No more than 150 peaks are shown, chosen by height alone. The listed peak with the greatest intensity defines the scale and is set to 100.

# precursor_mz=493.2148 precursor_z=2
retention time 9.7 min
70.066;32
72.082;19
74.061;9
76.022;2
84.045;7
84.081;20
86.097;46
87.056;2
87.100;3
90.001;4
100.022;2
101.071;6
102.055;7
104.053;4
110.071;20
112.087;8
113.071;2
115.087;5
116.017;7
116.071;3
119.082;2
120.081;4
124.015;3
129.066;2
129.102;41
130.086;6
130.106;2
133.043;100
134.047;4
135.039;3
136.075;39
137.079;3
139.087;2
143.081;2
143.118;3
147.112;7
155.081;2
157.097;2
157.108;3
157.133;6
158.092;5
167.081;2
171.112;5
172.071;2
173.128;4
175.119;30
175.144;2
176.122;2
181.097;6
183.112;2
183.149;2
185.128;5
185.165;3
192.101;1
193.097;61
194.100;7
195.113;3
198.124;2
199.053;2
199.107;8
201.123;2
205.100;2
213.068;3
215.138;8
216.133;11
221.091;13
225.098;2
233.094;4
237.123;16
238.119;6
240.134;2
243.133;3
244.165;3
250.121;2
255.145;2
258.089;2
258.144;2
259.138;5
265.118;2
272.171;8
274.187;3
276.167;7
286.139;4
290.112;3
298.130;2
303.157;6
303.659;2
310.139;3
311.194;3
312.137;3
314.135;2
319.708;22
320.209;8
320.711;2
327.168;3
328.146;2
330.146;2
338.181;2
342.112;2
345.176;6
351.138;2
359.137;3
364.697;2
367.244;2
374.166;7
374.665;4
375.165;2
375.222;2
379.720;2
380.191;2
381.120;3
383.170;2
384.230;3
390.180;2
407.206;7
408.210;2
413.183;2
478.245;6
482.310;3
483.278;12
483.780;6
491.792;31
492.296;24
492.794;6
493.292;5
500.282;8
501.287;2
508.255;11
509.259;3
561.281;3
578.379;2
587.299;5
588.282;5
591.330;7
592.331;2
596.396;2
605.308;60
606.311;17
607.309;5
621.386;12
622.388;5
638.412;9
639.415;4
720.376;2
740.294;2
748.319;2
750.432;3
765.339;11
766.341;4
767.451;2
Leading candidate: GYC(cam)PTMTR (0.99)
PTMs: carbamidomethylation on C3
Intensity explained: 45%
Bonds covered: 6 of 7
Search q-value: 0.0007
Observed mass: 984.415 Da
Peptide ends: one end was not made by the enzyme
Assigned peaks:
y1	175.119
y2	276.167
y3	407.206
y4	508.255
y5	605.308
y5(2+)	303.157
y6	765.339
y6(2+)	383.170
b2	221.091
b3	381.120
y1-H2O	157.108
y1-NH3	158.092
y2-NH3	259.138
y3-NH3	390.180
y5-H2O	587.299
y5-NH3	588.282
y6-NH3	748.319
y6-H2O(2+)	374.166
a2	193.097
int PTM-H2O	312.137
int PTM	330.146
int C(cam)PT	359.137
Imm-P	70.066
Imm-T	74.061
Imm-M	104.053
Imm-R-NH3	112.087
Imm-C(cam)	133.043
Imm-Y	136.075
Imm-C(cam) 13C	134.047
Imm-Y 13C	137.079
y1 13C	176.122
a2 13C	194.100
y5(2+) 13C	303.659
y6-H2O(2+) 13C	374.665
y6-H2O(2+) 13C2	375.165
y3 13C	408.210
y4 13C	509.259
y5 13C	606.311
y5 13C2	607.309
y6 13C	766.341

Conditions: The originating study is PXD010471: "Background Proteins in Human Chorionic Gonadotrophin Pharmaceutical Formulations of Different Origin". Material from Homo sapiens was analysed. The study surveys proteins other than human chorionic gonadotrophin in commercial hCG pharmaceutical formulations. Several batches of urine-derived products and one recombinant product were digested and analysed by shotgun proteomics to identify contaminating urinary proteins. Proteolytic enzyme: trypsin. Mass spectrometer Q Exactive, fragmentation HCD.